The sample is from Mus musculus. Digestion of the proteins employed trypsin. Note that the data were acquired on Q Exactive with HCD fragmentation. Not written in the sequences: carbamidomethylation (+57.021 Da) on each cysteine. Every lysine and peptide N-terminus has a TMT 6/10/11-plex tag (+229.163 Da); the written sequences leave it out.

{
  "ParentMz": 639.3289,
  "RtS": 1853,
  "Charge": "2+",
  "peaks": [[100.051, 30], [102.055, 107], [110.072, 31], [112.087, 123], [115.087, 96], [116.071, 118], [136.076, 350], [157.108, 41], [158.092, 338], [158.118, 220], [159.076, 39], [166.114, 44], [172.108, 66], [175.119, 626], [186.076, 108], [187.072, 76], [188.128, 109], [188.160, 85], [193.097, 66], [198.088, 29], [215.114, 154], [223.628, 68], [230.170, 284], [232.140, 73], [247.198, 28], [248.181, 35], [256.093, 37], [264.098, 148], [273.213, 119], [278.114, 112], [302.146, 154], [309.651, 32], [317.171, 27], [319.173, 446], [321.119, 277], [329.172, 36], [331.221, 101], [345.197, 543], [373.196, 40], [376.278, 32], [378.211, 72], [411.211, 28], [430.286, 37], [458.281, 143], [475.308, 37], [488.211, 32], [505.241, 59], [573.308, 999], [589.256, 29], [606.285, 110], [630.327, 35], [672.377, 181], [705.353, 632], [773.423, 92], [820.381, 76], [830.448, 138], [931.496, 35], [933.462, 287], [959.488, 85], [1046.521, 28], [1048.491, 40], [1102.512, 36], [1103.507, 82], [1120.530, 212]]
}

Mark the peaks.
175.119 [y1 +R], 232.140 [y2 +G], 319.173 [y3 +S], 505.241 [y5 +GE], 606.285 [y6 +T], 705.353 [y7 +V], 820.381 [y8 +D], 933.462 [y9 +L], 345.197 [b1 +D], 458.281 [b2 +L], 573.308 [b3 +D], 672.377 [b4 +V], 773.423 [b5 +T], 830.448 [b6 +G], 959.488 [b7 +E], 1046.521 [b8 +S], 157.108 [y1-H2O], 158.092 [y1-NH3], 215.114 [y2-NH3], 302.146 [y3-NH3], 488.211 [y5-NH3], 589.256 [y6-NH3], 430.286 [a2], 931.496 [a7], 630.327 [prec-H2O^2], 159.076 [internal-TG], 187.072 [internal-GE], 102.055 [E immonium], 112.087 [R-NH3 immonium], 230.170 [tag ion]

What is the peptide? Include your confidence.
DLDVTGESGR [firm]